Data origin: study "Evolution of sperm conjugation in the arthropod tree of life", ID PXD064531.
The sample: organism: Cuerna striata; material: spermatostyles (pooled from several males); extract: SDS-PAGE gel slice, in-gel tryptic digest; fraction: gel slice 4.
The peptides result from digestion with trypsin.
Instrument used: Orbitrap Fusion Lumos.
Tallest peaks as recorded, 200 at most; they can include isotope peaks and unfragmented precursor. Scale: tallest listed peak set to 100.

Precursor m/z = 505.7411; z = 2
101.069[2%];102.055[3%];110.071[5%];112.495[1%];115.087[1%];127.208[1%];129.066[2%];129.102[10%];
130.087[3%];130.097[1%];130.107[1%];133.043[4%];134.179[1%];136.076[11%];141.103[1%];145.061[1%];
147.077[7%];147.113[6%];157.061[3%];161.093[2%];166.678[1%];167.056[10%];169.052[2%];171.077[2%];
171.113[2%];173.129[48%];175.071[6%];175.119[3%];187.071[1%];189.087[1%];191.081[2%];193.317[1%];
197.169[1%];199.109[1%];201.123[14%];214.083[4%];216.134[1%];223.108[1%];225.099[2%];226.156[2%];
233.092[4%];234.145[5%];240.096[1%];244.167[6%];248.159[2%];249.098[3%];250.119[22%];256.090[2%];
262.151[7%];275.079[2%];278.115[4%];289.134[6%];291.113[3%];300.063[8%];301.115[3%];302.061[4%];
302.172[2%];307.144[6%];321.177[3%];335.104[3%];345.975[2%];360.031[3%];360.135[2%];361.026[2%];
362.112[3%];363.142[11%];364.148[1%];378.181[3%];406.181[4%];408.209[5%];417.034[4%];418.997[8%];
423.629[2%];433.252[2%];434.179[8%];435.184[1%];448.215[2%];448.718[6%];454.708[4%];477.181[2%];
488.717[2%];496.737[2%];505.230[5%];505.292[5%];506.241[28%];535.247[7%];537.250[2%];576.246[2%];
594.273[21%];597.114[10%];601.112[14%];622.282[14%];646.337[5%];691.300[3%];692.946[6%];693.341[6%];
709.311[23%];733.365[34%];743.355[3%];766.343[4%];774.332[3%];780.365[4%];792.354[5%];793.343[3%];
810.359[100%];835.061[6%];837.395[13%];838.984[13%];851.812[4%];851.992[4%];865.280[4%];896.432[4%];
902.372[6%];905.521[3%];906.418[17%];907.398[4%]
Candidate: TVTSSSGESR (confidence 99%)
Mass error: +0.0 ppm
Cleavages seen: 7 of 9
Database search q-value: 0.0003
Precursor neutral mass: 1009.468 Da
Residues the ladder does not order: T1-V2, G7-E8
Assigned peaks:
y1 +R: 175.119
y2 +S: 262.151
y4 +GE: 448.215
y5 +S: 535.247
y6 +S: 622.282
y7 +S: 709.311
y8 +T: 810.359
b2 +TV: 201.123
b3 +T: 302.172
y7-H2O: 691.300
y8-H2O: 792.354
a2: 173.129
parent-H2O^2+: 496.737
Imm-E: 102.055